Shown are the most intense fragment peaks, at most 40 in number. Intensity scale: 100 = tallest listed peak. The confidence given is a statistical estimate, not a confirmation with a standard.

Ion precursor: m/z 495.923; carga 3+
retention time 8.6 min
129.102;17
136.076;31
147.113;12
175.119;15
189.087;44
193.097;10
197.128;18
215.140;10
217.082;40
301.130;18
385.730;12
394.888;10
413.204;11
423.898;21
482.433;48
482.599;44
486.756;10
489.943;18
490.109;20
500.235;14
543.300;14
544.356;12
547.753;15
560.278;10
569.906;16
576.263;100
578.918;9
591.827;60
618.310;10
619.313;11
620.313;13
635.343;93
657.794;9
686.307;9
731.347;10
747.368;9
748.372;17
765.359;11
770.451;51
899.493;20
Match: SESPK[+58.0055]EPEQLRK
Match confidence: 0.75
Other possibilities: none close
Neutral mass: 1484.747 Da
What each peak is: 129.102 y1-H2O, 147.113 y1, 189.087 a2, 217.082 b2, 385.730 y6++, 394.888 y9+++, 413.204 internal PK[+58.0055]E, 423.898 y10+++, 500.235 internal ESPK[+58.0055], 543.300 y8++, 544.356 y4, 591.827 y9++, 635.343 y10++, 770.451 y6, 899.493 y7

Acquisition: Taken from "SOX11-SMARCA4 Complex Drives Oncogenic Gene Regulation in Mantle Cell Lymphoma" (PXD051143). Sample origin: Homo sapiens. Sample conditions: strain: JVM2; material: nuclear protein extract; genotype: BioID2 only (control); treatment: doxycycline 0.1 ug/mL and biotin 50 uM; time: 24 h; extract: streptavidin pull-down of biotinylated proteins. The digest was prepared with trypsin. The fragmentation method was HCD, and the measurements were made on Orbitrap Fusion Lumos.